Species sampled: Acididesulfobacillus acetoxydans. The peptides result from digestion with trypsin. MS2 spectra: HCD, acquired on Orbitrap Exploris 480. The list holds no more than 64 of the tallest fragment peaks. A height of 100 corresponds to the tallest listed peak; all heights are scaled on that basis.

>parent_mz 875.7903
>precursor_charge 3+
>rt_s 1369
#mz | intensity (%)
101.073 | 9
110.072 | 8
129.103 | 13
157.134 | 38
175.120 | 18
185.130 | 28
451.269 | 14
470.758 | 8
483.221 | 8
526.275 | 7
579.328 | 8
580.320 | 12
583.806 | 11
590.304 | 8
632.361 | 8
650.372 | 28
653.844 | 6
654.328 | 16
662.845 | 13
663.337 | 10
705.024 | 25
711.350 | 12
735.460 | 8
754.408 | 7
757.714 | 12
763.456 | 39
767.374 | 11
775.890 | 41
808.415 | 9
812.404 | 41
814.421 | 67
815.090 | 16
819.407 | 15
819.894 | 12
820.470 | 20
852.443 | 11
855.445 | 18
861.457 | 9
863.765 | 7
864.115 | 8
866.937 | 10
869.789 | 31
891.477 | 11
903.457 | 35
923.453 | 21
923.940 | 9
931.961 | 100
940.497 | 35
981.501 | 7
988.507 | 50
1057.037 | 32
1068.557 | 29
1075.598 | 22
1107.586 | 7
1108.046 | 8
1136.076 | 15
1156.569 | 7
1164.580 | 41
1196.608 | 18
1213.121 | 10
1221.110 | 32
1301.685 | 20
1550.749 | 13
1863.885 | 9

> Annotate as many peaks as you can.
{"175.12": "y1 +R", "451.27": "y3 +YL", "580.32": "y4 +E", "711.35": "y5 +M", "812.40": "y6 +T", "940.50": "y7 +K", "470.76": "y7++", "1068.56": "y8 +Q", "1196.61": "y9 +Q", "662.85": "y10++ +Q", "1550.75": "y12 +PE", "775.89": "y12++", "819.41": "y13++ +S", "903.46": "y15++ +PA", "931.96": "y16++ +G", "988.51": "y17++ +L", "1057.04": "y18++ +H", "1136.08": "y20++ +GT", "1164.58": "y21++ +G", "1221.11": "y22++ +I", "814.42": "y22+++", "185.13": "b2 +AI", "650.37": "b7", "763.46": "b8 +L", "820.47": "b9 +G", "1075.60": "b12 +PAS", "1301.69": "b14 +PE", "923.45": "y7-NH3", "526.28": "y8-NH3++", "590.30": "y9-NH3++", "653.84": "y10-H2O++", "654.33": "y10-NH3++", "767.37": "y12-NH3++", "632.36": "b7-H2O", "157.13": "a2", "735.46": "a8", "869.79": "parent-H2O+++", "483.22": "int PEQQ", "101.07": "imm(Q)", "110.07": "imm(H)"}

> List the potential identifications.
AIIGGTHLGPASPEQQQKTMEYLR
Reliability: 99%